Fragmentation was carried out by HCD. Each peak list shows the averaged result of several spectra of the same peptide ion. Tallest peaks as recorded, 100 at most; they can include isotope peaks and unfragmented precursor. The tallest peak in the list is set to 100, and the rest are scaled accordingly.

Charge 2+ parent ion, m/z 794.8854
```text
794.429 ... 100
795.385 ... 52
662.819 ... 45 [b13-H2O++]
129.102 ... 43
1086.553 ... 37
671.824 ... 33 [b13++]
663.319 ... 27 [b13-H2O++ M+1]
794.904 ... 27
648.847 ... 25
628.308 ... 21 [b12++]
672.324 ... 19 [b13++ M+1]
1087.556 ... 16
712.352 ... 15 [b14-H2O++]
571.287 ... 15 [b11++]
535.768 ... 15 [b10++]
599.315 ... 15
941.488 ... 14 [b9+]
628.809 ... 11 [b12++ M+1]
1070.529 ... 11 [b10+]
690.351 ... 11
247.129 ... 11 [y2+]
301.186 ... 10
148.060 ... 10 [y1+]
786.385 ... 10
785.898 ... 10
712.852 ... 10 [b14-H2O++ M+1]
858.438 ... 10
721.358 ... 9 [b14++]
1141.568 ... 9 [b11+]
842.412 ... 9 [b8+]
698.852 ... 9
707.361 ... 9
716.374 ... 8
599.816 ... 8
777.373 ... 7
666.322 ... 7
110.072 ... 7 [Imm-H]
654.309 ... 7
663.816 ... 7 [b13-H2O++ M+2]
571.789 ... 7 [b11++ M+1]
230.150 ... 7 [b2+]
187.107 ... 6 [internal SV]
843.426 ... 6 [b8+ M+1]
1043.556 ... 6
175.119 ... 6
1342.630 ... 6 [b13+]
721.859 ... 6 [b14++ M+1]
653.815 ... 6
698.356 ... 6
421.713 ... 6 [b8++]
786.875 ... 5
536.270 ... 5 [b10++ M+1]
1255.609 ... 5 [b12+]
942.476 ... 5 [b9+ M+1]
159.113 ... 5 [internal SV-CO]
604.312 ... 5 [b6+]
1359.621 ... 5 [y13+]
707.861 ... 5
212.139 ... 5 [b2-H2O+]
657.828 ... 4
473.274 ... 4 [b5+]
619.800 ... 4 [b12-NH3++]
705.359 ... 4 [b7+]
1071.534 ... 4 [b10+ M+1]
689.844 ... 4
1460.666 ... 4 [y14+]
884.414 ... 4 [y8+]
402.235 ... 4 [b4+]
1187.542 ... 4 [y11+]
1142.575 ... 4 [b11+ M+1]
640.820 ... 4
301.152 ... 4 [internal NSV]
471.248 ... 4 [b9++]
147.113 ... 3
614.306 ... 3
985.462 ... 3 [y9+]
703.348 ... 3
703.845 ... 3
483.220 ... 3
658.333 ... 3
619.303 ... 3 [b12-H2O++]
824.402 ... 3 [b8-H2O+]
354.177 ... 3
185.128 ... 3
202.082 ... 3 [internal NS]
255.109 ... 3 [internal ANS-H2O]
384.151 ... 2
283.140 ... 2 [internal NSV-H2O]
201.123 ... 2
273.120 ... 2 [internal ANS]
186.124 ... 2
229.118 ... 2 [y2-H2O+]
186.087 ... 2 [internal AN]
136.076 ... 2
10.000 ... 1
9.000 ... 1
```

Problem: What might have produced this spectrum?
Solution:
  KTTAAMTHVEANSVE, probability 0.99

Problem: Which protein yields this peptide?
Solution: Cytosine permease (codB, P0AA82), residues 405 to 419.

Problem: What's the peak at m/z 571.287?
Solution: The annotation at m/z 571.287 is b11++, which stands for the first 11 residues (KTTAAMTHVEA), charge 2+.

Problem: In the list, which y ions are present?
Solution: y1, y2, y8, y9, y11, y13 and y14.